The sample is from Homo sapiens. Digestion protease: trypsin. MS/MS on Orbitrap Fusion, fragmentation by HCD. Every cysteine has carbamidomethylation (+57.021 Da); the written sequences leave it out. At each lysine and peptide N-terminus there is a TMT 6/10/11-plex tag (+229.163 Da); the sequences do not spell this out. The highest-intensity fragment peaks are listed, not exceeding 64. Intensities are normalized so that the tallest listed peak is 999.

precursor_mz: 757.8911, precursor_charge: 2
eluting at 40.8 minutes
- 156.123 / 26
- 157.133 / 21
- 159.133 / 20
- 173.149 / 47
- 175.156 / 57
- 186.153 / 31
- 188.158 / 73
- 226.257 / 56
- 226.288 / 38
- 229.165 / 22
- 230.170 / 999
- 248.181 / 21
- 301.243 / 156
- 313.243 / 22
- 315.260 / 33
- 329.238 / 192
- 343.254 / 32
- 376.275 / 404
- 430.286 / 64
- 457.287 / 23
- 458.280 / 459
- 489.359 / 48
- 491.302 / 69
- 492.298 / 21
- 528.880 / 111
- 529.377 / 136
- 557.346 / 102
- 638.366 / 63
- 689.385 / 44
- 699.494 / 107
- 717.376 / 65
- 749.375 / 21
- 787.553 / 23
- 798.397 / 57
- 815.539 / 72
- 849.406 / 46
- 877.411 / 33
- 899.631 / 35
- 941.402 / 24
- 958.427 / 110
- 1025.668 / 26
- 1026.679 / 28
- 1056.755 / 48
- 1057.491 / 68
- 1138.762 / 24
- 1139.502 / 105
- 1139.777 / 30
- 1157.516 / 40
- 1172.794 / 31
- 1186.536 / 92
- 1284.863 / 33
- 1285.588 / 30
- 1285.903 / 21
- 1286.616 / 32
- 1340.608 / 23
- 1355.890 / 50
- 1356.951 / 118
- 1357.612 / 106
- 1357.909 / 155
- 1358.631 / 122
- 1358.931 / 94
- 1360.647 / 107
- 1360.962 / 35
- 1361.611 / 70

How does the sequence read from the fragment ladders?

The precursor sits at m/z 757.8911 with charge 2+, so the neutral mass is 1513.768 Da.

Reading the y ions from the C-terminus, with water plus a proton (19.018) as the start:
y1 376.275: +357.257 = K(+229.16)
y2 491.302: +115.027 = D
y3 638.366: +147.064 = F
y4 798.397: +160.031 = C(+57.02)
y5 958.427: +160.030 = C(+57.02)
y6 1057.491: +99.064 = V
y7 1186.536: +129.045 = E
Gap from the last y ion to MH+: 328.24 = V with the terminal +229.16

With a proton (1.007) as the starting point, the b ladder from the N-terminus reads:
b1 329.238: +328.231 = V with the terminal +229.16
b2 458.280: +129.042 = E
b3 557.346: +99.066 = V
b4 717.376: +160.030 = C(+57.02)
b5 877.411: +160.035 = C(+57.02)
b7 1139.502: +262.091 = a gap consistent with D + F, or M + M
Step from the last b ion to MH+ less water: 357.26 = K(+229.16)

The peptide VEVCCFDK is the match, with a theoretical mass of 1513.767 Da.

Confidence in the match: very strong
Fragment matches: 230.170 -> tag ion, 301.243 -> a1, 329.238 -> b1, 376.275 -> y1, 430.286 -> a2, 458.280 -> b2, 491.302 -> y2, 557.346 -> b3, 638.366 -> y3, 689.385 -> a4, 717.376 -> b4, 749.375 -> precursor-NH3++, 798.397 -> y4, 849.406 -> a5, 877.411 -> b5, 941.402 -> y5-NH3, 958.427 -> y5, 1057.491 -> y6, 1139.502 -> b7, 1186.536 -> y7